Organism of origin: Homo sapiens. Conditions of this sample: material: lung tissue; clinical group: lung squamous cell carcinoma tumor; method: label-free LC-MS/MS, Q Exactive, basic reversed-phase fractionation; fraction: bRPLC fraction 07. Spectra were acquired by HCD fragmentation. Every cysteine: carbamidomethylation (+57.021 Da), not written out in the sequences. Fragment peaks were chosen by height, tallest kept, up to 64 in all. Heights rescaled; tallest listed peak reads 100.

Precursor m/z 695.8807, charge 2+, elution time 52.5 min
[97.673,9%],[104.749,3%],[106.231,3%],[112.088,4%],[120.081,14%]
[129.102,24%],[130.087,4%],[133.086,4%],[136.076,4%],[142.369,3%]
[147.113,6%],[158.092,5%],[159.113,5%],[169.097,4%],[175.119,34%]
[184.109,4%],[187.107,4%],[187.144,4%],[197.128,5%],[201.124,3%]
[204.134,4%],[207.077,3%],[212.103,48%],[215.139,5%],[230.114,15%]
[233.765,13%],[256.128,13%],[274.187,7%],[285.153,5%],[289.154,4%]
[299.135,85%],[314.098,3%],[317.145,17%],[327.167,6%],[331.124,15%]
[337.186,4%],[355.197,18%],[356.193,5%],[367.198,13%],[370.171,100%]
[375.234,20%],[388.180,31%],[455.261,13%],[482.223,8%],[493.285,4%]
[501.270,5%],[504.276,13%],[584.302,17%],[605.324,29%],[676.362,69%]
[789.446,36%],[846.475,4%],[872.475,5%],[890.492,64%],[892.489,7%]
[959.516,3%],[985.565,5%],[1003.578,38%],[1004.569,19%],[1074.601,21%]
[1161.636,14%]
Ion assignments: 175.12 (y1 +R), 274.19 (y2 +V), 375.23 (y3 +T), 504.28 (y4 +E), 605.32 (y5 +T), 676.36 (y6 +A), 789.45 (y7 +L), 890.49 (y8 +T), 1003.58 (y9 +L), 1074.60 (y10 +A), 1161.64 (y11 +S), 230.11 (b2 +[Carbamyl]-SV), 317.15 (b3 +S), 388.18 (b4 +A), 501.27 (b5 +L), 158.09 (y1-NH3), 872.48 (y8-H2O), 985.57 (y9-H2O), 493.29 (y9-H2O^2), 212.10 (b2-H2O), 299.14 (b3-H2O), 370.17 (b4-H2O), 584.30 (b6-H2O), 289.15 (a3), 159.11 (internal VS-CO), 169.10 (internal VS-H2O), 187.11 (internal VS), 187.14 (internal LT-CO), 197.13 (internal LT-H2O), 201.12 (internal TV), 215.14 (internal LT), 112.09 (R-NH3 immonium)
Top hit: [Carbamyl]-SVSALTLATETVR (near certain, 99%)
PTMs: carbamylation on the N-terminus
Molecular formula: C58H103N17O22
Monoisotopic mass: 1389.7464 Da
Cleavages seen: 11 of 12
Taxon: Homo sapiens
Measured neutral mass: 1389.747 Da